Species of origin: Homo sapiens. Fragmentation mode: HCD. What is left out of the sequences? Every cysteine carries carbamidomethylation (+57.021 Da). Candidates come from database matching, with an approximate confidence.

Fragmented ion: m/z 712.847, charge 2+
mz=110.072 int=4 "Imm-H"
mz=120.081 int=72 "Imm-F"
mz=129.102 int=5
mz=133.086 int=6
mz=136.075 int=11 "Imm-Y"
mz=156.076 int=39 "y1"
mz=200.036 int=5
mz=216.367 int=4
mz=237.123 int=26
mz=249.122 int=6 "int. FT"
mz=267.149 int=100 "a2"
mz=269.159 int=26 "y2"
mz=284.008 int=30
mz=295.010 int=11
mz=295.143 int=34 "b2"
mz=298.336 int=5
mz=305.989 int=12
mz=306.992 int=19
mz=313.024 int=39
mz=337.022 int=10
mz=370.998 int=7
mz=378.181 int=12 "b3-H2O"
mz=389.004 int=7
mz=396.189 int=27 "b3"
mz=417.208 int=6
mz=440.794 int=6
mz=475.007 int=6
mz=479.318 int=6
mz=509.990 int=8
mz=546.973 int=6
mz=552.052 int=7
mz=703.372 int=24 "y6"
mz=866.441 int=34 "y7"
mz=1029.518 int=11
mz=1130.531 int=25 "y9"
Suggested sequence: FFTYYSSFIIH
Probability correct: 0.99
Next best: n/a
Modifications: none
Formula: C73H93N13O17
Calculated mass: 1423.6812 Da
Share of listed intensity explained: 63%
Bond coverage: 6 of 10
Protein: Zinc finger protein 211 (ZNF211, Q13398)
Residues: 293-303
Taxon: Homo sapiens
Order not shown by the fragments: S6-I9